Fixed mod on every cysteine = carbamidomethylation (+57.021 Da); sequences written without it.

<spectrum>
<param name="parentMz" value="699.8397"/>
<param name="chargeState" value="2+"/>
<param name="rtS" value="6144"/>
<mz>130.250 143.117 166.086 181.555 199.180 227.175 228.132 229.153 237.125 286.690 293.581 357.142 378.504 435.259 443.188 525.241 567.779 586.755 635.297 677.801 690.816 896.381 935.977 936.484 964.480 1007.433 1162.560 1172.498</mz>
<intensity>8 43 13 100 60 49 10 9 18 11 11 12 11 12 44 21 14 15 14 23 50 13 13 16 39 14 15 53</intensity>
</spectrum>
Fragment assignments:
m/z 166.086: y1 +F
m/z 237.125: y2 +A
m/z 896.381: y7
m/z 1172.498: y9 +FE
m/z 586.755: y9(2+)
m/z 227.175: b2 +II
m/z 525.241: b8(2+)
m/z 1162.560: b9 +L
m/z 1007.433: y8-H2O
m/z 199.180: a2
Best candidate: IIFEDDRCLAF
Confidence: 99%
Alternatives: none
Formula: C63H95N15O19S | Precursor error: -0.1 ppm | Source protein: Adenosine 5'-monophosphoramidase HINT1 (Hint1, P70349) | Position in protein: 31-41 | Measured neutral mass: 1397.665 Da | Cleavage: one end was not made by the enzyme | Order not shown by the fragments: F3-E4, D5-C8

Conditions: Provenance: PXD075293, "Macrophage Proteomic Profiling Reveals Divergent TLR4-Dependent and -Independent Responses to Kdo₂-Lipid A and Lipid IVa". The sample was prepared from Mus musculus. Digestion was done with trypsin. The fragmentation method was HCD, and the measurements were made on LTQ Orbitrap Elite.